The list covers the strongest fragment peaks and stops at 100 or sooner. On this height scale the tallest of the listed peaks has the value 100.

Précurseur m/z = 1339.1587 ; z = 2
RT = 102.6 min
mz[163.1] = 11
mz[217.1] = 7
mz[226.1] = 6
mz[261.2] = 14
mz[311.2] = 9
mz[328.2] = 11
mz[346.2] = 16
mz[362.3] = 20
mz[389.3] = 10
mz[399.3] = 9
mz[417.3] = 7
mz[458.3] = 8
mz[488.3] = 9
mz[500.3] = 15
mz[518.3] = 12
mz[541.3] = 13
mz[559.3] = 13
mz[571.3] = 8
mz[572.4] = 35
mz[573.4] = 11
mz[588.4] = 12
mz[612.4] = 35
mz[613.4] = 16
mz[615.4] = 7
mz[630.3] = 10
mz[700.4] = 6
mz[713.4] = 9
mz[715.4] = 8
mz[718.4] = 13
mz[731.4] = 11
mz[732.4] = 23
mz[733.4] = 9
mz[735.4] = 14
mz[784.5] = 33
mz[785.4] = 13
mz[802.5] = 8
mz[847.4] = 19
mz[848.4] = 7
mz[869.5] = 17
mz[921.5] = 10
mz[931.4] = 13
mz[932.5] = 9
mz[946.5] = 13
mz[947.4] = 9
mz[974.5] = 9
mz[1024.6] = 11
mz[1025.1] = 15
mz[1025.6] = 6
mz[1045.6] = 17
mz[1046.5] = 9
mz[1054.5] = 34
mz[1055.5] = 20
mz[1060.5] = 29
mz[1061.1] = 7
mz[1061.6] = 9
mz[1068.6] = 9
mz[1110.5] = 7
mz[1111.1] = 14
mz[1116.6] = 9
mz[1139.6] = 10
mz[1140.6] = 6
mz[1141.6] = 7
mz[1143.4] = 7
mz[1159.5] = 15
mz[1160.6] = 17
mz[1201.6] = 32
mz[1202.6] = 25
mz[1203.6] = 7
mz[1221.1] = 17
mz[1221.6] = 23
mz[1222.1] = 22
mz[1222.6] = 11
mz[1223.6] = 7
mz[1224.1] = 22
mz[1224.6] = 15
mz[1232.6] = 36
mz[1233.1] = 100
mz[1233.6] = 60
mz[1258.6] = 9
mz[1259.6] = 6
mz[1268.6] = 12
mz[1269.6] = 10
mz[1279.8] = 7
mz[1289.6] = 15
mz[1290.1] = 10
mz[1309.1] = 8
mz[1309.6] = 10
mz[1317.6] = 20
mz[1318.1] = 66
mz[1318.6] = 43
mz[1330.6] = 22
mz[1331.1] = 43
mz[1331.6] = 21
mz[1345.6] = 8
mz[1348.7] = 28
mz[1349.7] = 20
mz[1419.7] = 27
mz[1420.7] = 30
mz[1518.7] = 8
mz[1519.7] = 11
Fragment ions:
* 261.2 = y3
* 311.2 = b3
* 362.3 = y4
* 458.3 = b4
* 541.3 = b5-H2O
* 559.3 = b5
* 572.4 = y6
* 573.4 = y6 iso1
* 612.4 = b6-H2O
* 613.4 = b6-H2O iso1
* 630.3 = b6
* 713.4 = b7-H2O
* 731.4 = b7
* 732.4 = y7
* 733.4 = y7 iso1
* 784.5 = b8-H2O
* 785.4 = b8-H2O iso1
* 802.5 = b8
* 869.5 = y8
* 931.4 = b9
* 932.5 = b9 iso1
* 1024.6 = y19++
* 1054.5 = y10
* 1055.5 = y10 iso1
* 1060.5 = b10
* 1110.5 = y21++
* 1141.6 = b11-H2O
* 1159.5 = b11
* 1201.6 = y11
* 1202.6 = y11 iso1
* 1232.6 = y23++
* 1258.6 = b12
* 1259.6 = b12 iso1
* 1331.1 = prec-NH3++
* 1348.7 = y12
* 1349.7 = y12 iso1
* 1419.7 = y13
* 1420.7 = y13 iso1
* 1518.7 = y14
Best match: [+43.0058]-GLPFTATAEEVVAFFGQHC[+57.0215]PITGGK (90%)
Elemental formula: C121H181N31O36S | Calculated mass: 2676.3006 Da | Matched intensity: 44% | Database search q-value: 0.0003 | Protein: Epithelial splicing regulatory protein 1 (ESRP1, Q6NXG1) | Protein positions: 332-356 | Taxon: Homo sapiens | Neutral mass: 2676.303 Da | Order taken from the database: G1-L2, G16-Q17, P20-I21, G23-K25

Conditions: Derived from Homo sapiens. Digestion: trypsin. Precursors were fragmented using HCD; instrument: Orbitrap Fusion Lumos. Fragment masses are of low resolution, good to about 0.5 m/z.